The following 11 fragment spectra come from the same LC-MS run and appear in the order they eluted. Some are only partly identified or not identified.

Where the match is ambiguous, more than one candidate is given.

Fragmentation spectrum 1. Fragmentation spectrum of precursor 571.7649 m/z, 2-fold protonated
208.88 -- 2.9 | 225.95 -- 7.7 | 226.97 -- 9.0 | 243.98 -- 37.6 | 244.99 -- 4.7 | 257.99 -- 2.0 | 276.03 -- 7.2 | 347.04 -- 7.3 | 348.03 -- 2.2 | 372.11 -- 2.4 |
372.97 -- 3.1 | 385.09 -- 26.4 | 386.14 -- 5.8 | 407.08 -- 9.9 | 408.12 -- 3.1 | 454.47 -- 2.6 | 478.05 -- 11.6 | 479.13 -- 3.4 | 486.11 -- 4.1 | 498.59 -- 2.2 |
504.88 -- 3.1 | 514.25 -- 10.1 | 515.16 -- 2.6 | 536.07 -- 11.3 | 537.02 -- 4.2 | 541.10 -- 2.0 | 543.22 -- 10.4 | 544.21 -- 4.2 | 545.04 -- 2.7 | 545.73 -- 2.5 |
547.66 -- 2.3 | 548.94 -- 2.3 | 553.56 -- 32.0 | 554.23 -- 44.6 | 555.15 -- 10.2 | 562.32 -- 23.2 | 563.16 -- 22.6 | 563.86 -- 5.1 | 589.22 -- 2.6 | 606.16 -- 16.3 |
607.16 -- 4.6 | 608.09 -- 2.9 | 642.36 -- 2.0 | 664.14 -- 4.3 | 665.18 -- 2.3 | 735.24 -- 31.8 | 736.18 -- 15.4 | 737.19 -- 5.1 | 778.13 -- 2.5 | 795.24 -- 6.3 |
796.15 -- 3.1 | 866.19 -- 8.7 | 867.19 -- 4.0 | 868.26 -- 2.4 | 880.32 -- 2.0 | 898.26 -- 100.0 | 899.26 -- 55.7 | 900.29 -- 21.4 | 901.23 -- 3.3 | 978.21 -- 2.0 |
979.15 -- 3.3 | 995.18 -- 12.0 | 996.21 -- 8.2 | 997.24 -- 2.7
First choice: DQYEKMAEK picked at isotope +1, 0.99
Elemental formula: C48H76N12O18S
Residues the ladder does not order: D1-Q2
Fragment annotation: 898.26 -> y7, 899.26 -> y7 isotope, 243.98 -> b2, 735.24 -> y6, 562.32 -> precursor-H2O^2+, 606.16 -> y5, 736.18 -> y6 isotope, 995.18 -> b8, 478.05 -> y4, 536.07 -> b4, 407.08 -> b3, 226.97 -> b2-NH3, 866.19 -> b7, 996.21 -> b8 isotope, 225.95 -> b2-H2O, 347.04 -> y3, 276.03 -> y2, 795.24 -> b6, 607.16 -> y5 isotope, 664.14 -> b5, 537.02 -> b4 isotope, 867.19 -> b7 isotope, 479.13 -> y4 isotope, 796.15 -> b6 isotope, 408.12 -> b3 isotope, 589.22 -> y5-NH3, 778.13 -> b6-NH3, 665.18 -> b5 isotope, 978.21 -> b8-NH3, 880.32 -> y7-H2O, 257.99 -> y2-H2O

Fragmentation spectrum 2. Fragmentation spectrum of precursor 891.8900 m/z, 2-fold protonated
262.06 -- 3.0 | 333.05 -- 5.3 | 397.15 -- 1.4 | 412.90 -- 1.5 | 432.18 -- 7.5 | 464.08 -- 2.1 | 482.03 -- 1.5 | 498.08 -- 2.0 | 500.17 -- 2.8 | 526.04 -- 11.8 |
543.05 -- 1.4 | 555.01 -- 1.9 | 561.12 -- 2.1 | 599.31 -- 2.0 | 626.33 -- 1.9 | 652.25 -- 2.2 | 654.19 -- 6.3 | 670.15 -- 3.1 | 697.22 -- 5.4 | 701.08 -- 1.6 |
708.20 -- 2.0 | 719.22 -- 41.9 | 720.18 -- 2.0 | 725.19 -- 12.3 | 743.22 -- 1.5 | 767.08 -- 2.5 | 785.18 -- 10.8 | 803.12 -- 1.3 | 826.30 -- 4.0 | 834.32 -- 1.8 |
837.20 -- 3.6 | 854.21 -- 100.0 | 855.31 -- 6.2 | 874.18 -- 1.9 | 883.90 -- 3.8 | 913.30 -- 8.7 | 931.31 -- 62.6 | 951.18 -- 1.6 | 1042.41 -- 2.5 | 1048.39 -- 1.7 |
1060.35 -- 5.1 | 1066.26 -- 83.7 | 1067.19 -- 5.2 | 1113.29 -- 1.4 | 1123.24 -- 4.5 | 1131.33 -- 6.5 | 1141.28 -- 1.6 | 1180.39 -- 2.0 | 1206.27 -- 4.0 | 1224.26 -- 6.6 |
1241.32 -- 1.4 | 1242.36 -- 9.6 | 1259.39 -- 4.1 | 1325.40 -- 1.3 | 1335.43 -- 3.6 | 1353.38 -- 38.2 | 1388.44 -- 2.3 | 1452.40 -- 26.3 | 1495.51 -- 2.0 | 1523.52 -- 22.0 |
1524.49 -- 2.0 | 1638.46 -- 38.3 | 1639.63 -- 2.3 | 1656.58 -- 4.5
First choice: no confident match

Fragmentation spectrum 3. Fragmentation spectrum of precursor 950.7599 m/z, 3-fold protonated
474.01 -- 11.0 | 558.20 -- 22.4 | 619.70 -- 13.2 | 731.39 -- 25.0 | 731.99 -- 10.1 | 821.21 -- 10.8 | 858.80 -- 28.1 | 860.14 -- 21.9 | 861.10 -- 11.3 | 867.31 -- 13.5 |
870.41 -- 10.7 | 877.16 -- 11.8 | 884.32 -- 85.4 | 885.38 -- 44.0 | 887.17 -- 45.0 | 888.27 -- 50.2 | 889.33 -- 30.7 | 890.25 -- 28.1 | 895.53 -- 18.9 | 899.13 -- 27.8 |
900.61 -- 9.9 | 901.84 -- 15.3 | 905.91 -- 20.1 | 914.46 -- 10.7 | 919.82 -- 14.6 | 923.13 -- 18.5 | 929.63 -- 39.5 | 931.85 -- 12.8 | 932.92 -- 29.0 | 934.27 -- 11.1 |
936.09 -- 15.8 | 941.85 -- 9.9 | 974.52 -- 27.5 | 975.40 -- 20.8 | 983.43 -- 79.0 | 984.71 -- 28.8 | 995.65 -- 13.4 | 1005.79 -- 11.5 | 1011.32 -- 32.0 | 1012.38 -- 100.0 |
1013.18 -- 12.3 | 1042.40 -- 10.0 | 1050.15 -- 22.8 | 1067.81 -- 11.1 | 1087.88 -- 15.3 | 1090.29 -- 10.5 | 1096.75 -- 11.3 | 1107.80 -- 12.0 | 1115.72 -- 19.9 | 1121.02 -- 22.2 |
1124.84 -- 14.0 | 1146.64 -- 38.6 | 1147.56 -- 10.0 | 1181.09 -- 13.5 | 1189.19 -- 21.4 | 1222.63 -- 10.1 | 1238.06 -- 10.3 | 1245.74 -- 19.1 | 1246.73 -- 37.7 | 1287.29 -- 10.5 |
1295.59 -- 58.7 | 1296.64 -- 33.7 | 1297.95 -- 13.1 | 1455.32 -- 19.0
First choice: MQVDQEEPHTEEQQQQPQTPAENK picked at isotope +1, 0.85
Elemental formula: C116H181N35O47S
Residues the ladder does not order: M1-Q2, V3-D4, Q5-E7, P8-Q15, P17-T19, P20-K24
Fragment annotation: 1012.38 -> y9, 884.32 -> y8, 983.43 -> b16^2+, 1295.59 -> y22^2+, 885.38 -> y8 isotope, 1146.64 -> b19^2+, 974.52 -> b16-H2O^2+, 558.20 -> y5, 860.14 -> b7, 919.82 -> b15^2+, 867.31 -> y8-NH3, 995.65 -> y17^2+, 1013.18 -> y9 isotope, 861.10 -> b7 isotope, 474.01 -> b4

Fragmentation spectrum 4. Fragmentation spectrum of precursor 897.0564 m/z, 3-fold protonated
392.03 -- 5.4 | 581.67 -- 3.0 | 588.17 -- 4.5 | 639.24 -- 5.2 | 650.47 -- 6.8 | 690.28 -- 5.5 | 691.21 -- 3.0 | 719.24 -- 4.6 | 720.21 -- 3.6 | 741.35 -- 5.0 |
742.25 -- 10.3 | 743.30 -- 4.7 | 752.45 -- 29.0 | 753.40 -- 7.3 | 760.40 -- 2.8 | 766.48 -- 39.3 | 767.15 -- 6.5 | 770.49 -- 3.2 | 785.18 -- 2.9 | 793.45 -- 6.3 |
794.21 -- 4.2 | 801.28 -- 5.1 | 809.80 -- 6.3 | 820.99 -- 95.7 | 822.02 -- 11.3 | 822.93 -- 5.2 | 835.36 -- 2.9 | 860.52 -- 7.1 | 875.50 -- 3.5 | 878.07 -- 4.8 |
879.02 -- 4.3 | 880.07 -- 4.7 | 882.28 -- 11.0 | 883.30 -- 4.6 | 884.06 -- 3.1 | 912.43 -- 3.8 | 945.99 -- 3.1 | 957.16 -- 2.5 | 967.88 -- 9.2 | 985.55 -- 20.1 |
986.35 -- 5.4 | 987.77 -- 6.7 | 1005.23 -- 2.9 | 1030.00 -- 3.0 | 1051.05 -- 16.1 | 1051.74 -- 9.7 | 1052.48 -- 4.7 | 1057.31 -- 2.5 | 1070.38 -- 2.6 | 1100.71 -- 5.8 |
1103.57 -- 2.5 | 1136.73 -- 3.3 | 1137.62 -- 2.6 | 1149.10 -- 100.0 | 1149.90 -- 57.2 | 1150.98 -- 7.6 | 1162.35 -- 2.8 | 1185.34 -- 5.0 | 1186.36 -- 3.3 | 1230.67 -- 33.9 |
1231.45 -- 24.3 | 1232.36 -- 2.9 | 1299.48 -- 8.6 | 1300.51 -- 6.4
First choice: VEYPVMYSTDPEN(+0.98)GHMFNC(+57.02)IQR picked at isotope +1, 0.90
Elemental formula: C116H170N30O38S3
Residues the ladder does not order: V1-E2, P11-F17, N18-R22
Fragment annotation: 1149.10 -> y19^2+, 820.99 -> y20^3+, 766.48 -> y19^3+, 1230.67 -> y20^2+, 752.45 -> y12^2+, 985.55 -> y16^2+, 1051.05 -> y17^2+, 882.28 -> b7, 860.52 -> y14^2+, 809.80 -> y13^2+, 1100.71 -> y18^2+, 690.28 -> y5, 1052.48 -> b9-H2O, 883.30 -> b7 isotope, 719.24 -> b6, 588.17 -> b5, 691.21 -> y5 isotope, 1070.38 -> b9

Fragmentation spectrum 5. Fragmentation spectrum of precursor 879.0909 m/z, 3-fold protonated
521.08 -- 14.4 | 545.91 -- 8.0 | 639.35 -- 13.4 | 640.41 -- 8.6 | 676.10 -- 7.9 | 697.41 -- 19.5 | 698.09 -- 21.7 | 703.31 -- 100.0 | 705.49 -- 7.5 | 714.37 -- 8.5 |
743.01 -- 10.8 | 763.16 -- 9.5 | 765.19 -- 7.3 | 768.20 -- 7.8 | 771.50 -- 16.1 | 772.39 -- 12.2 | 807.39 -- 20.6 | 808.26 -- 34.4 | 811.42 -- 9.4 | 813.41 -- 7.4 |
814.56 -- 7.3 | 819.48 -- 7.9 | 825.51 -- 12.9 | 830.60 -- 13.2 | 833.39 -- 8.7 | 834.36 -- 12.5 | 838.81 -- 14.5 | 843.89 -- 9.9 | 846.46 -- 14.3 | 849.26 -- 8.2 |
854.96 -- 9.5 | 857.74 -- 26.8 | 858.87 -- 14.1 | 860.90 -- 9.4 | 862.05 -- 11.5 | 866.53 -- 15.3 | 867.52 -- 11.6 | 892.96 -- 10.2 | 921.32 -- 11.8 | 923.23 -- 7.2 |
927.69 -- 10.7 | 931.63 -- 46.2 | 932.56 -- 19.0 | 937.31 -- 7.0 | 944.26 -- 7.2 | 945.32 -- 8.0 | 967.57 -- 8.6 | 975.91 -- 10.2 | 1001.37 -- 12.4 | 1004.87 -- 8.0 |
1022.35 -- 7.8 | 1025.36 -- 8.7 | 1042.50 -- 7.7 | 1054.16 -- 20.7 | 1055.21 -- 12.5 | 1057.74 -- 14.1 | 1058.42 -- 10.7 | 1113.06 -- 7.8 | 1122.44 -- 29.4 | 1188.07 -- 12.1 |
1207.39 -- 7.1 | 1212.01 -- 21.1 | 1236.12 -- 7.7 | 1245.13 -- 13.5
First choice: ELEEISERLEEAGGATSAQ(+0.98)IEMNK, 0.65; ELEEISERLEEAGGATSAQIEMNK picked at isotope +1, 0.15; ELEEISERLEEAGGATSAQIEMN(+0.98)K, 0.05
Fragment annotation (first sequence): 1122.44 -> b21^2+, 857.74 -> b16^2+, 807.39 -> b15^2+, 521.08 -> y4, 825.51 -> y16^2+, 834.36 -> y7, 1001.37 -> b19^2+, 1188.07 -> b22^2+ or y22-H2O^2+, 921.32 -> y8, 763.16 -> y6 or b14-H2O^2+, 1022.35 -> y9, 1236.12 -> b23-H2O^2+, 1207.39 -> y12

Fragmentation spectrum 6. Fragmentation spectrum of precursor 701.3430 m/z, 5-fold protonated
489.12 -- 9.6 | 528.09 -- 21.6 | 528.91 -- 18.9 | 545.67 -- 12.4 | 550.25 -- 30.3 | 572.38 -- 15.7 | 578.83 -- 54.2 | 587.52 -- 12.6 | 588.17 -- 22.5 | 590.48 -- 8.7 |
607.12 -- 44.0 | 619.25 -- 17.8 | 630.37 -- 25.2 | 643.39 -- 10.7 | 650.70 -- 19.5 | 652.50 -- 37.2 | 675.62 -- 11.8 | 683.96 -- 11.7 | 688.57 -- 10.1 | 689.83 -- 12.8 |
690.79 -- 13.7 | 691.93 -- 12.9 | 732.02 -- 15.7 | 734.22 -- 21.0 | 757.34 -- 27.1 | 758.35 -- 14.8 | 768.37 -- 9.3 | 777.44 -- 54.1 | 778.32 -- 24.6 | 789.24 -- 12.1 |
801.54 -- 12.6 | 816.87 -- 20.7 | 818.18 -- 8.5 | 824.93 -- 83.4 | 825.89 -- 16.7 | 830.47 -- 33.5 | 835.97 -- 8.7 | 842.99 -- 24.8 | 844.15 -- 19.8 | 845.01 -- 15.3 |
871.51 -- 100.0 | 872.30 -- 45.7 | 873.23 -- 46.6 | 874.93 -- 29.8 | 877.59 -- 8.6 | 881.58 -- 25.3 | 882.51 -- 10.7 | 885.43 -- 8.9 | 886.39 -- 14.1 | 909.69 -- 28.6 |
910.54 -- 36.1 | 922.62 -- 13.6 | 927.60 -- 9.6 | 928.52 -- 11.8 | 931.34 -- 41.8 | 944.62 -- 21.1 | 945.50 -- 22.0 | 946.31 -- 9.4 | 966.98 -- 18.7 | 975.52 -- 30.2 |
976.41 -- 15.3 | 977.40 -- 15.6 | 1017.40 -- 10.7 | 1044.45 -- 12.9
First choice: KEGSSHNWQHITDQIGMFCFTGLKPEQVER, 0.90
Elemental formula: C153H232N44O47S2
Residues the ladder does not order: K1-S5, H6-Q14, F18-F20, T21-L23, P25-R30
Fragment annotation: 871.51 -> y15^2+, 824.93 -> b14^2+, 578.83 -> y10^2+, 607.12 -> b16^3+, 975.52 -> b17^2+, 757.34 -> y6, 881.58 -> b15^2+, 758.35 -> y6 isotope, 489.12 -> b5, 885.43 -> y7

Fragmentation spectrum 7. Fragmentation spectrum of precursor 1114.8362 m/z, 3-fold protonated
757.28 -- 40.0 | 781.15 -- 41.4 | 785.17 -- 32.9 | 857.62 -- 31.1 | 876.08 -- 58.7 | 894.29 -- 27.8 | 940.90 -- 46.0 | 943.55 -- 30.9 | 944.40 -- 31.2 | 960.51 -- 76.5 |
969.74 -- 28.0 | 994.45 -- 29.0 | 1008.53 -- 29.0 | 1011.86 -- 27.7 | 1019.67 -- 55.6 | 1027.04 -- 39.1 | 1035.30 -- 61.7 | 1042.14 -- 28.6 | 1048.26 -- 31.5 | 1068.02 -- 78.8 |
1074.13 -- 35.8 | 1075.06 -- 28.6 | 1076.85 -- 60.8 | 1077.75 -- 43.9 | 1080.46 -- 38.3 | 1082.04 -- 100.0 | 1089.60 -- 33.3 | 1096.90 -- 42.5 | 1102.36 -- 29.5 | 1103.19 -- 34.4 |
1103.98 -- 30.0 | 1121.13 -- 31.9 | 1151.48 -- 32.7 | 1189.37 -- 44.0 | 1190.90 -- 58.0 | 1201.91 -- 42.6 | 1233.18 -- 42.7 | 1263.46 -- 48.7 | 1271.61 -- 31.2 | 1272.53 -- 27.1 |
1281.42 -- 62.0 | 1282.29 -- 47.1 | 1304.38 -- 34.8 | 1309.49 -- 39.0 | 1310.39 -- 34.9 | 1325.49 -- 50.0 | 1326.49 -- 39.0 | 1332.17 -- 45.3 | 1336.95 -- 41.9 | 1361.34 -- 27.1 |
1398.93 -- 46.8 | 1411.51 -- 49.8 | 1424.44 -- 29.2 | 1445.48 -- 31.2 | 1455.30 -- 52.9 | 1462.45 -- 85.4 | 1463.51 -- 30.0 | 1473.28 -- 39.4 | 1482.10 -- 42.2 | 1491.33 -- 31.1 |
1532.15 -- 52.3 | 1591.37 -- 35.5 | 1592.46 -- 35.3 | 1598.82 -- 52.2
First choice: FSFHDNTAFLEISQLEGTDSGTYTC(+57.02)SATNK picked at isotope +1, 0.60; FSFHDN(+0.98)TAFLEISQLEGTDSGTYTC(+57.02)SATNK, 0.20; FSFHDNTAFLEISQ(+0.98)LEGTDSGTYTC(+57.02)SATNK, 0.05
Fragment annotation (first sequence): 1462.45 -> y14, 960.51 -> y18^2+, 1281.42 -> b23^2+, 1076.85 -> b19^2+, 876.08 -> b15^2+, 1019.67 -> b18^2+, 1455.30 -> b26^2+, 940.90 -> b16^2+, 1189.37 -> y11, 781.15 -> y7, 1309.49 -> b11, 1310.39 -> b11 isotope, 1304.38 -> y12, 944.40 -> y8, 1463.51 -> y14 isotope, 1102.36 -> y10

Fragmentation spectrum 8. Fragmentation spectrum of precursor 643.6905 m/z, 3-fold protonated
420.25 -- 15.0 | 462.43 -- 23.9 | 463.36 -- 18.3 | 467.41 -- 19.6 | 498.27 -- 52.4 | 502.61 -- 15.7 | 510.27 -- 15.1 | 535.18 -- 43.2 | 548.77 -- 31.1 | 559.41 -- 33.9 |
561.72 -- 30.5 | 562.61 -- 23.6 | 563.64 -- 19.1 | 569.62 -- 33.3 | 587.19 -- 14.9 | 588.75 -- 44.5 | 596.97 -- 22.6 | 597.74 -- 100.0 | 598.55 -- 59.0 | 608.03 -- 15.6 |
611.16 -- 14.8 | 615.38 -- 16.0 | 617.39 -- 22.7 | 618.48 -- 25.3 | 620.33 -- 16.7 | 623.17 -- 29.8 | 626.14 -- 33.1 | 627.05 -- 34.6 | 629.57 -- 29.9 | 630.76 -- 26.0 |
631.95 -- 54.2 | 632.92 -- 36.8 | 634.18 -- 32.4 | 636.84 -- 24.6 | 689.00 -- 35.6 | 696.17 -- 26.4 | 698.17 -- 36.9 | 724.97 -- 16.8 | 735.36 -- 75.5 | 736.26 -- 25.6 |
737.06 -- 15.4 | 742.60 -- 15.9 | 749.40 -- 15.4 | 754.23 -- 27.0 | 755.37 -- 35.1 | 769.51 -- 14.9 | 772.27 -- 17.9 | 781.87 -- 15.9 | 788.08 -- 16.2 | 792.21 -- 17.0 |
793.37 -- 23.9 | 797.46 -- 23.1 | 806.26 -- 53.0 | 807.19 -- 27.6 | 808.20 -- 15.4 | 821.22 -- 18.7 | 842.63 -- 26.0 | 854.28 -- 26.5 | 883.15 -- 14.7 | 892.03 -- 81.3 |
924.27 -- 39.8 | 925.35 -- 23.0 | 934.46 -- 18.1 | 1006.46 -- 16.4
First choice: IGIASQALGIAQASLDCAVK, 0.90
Elemental formula: C83H145N23O27S
Residues the ladder does not order: I1-A4, S5-L8, G9-I10, S14-L15, C17-A18
Fragment annotation: 597.74 -> b13^2+, 892.03 -> b19^2+, 735.36 -> y7, 806.26 -> y8, 498.27 -> b11^2+, 588.75 -> y12^2+ or b13-H2O^2+, 535.18 -> y5, 924.27 -> b10, 698.17 -> b15^2+, 689.00 -> b15-H2O^2+, 755.37 -> b16^2+, 623.17 -> b7-H2O, 807.19 -> y8 isotope, 754.23 -> b8, 842.63 -> b18^2+, 793.37 -> b9-H2O, 925.35 -> b10 isotope, 934.46 -> y9, 788.08 -> y16^2+, 420.25 -> y4

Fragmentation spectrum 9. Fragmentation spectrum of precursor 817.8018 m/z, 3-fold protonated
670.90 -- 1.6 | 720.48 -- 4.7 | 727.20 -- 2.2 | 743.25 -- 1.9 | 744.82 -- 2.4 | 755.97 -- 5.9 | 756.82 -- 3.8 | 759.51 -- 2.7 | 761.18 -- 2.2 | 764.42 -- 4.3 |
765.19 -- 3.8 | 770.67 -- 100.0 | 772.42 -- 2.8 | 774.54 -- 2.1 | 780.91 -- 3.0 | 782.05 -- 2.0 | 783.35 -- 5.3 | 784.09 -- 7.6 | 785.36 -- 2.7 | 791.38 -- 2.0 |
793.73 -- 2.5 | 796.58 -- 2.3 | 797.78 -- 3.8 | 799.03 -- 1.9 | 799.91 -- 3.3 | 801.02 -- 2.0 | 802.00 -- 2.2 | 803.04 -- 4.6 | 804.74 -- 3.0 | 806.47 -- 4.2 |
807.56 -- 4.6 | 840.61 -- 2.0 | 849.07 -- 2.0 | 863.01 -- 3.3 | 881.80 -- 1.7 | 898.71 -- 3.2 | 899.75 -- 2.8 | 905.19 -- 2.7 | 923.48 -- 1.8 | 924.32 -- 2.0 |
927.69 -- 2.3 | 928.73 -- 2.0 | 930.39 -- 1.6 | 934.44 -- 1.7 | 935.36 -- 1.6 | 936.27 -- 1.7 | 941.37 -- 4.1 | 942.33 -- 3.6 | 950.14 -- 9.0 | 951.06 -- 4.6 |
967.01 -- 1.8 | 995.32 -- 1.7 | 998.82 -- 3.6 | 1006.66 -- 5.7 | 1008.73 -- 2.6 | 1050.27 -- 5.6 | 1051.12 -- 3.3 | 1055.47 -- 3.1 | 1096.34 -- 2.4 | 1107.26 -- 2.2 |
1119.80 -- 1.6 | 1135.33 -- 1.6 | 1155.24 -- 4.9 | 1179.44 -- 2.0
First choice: AAPLSLCALTAVDQSVLLLKPEAK, 0.90
Elemental formula: C110H191N27O33S
Residues the ladder does not order: A1-L6, C7-K24
Fragment annotation: 770.67 -> y22^3+ or b16^2+, 950.14 -> y18^2+

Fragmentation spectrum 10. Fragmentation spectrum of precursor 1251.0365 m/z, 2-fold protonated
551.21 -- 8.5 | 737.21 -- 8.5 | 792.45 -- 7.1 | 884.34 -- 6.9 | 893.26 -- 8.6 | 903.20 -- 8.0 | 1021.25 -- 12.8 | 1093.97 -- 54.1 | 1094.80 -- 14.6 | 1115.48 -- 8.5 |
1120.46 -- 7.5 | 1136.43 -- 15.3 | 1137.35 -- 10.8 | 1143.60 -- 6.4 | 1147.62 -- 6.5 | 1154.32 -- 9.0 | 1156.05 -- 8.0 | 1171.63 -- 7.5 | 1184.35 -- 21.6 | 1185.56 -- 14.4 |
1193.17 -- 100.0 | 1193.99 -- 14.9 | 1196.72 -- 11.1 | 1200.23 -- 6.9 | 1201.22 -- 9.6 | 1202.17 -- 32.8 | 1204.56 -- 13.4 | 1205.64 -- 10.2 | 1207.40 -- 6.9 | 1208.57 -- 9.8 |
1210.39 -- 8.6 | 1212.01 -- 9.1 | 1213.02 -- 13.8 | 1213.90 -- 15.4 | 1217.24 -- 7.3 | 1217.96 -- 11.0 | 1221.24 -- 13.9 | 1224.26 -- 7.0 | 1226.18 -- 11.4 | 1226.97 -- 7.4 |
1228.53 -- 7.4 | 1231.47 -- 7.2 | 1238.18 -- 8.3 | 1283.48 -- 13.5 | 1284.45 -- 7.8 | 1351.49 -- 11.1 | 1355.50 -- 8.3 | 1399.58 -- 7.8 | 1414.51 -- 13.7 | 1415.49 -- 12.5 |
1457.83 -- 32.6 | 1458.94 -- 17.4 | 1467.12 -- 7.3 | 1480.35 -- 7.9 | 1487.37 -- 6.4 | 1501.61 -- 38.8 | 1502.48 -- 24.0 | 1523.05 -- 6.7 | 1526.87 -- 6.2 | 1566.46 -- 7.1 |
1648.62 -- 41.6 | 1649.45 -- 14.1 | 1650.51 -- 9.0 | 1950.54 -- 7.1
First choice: AGAEGS(+79.97)SNVFSMFDQTQIQEFK, 0.45; AGAEGSS(+79.97)NVFSMFDQTQIQEFK, 0.40
Fragment annotation (first sequence): 1648.62 -> y13, 1501.61 -> y12, 1202.17 -> precursor-H3PO4^2+, 1502.48 -> y12 isotope, 1136.43 -> y9, 1649.45 -> y13 isotope, 1414.51 -> y11, 1283.48 -> y10, 1415.49 -> y11 isotope, 1137.35 -> y9 isotope, 1201.22 -> b12-NH3, 893.26 -> y7, 551.21 -> y4, 737.21 -> b8-NH3, 1480.35 -> b14, 1284.45 -> y10 isotope, 1120.46 -> b12-H3PO4, 792.45 -> y6, 1950.54 -> b18, 1200.23 -> b12-H2O

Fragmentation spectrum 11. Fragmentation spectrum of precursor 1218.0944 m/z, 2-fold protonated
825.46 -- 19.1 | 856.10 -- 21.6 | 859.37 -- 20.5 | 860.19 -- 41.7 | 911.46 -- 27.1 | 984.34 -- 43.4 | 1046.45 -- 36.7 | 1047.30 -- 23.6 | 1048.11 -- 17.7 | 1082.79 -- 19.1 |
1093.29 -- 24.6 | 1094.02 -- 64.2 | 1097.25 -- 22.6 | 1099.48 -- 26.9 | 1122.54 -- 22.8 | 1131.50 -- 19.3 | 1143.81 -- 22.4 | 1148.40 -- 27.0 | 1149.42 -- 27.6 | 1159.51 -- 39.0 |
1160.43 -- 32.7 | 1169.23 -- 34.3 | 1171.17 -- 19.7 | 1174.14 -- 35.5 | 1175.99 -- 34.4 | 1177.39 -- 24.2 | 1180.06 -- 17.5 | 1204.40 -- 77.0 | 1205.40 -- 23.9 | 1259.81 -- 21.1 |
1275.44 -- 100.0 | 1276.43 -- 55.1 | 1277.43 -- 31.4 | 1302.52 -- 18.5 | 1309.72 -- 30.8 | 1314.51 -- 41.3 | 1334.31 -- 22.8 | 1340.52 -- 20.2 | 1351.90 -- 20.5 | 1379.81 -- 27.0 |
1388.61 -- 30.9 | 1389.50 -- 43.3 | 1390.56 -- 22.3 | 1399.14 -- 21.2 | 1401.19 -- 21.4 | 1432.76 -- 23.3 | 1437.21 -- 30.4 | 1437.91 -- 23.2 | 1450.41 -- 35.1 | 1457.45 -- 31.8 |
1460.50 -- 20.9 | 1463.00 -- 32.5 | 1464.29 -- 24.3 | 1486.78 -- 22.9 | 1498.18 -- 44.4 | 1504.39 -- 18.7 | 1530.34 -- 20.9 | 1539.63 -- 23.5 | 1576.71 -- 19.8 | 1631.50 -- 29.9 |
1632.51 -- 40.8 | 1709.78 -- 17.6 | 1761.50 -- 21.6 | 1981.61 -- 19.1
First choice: GALVLGYEGWLAGYQMNFETSK picked at isotope +1, 0.85
Elemental formula: C112H164N26O33S
Residues the ladder does not order: G1-E8, G13-Y14, Q15-M16, N17-K22
Fragment annotation: 1275.44 -> y11, 1204.40 -> y10, 1276.43 -> y11 isotope, 984.34 -> y8, 860.19 -> b9, 1159.51 -> b11, 1046.45 -> b10, 1160.43 -> b11 isotope, 1388.61 -> y12, 1631.50 -> y14, 1205.40 -> y10 isotope, 1047.30 -> b10 isotope, 1131.50 -> a11, 1709.78 -> b16, 1180.06 -> y21-H2O^2+

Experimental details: The proteins had been digested by trypsin. The fragments were produced by CID. Fragment tolerance: 0.5 m/z.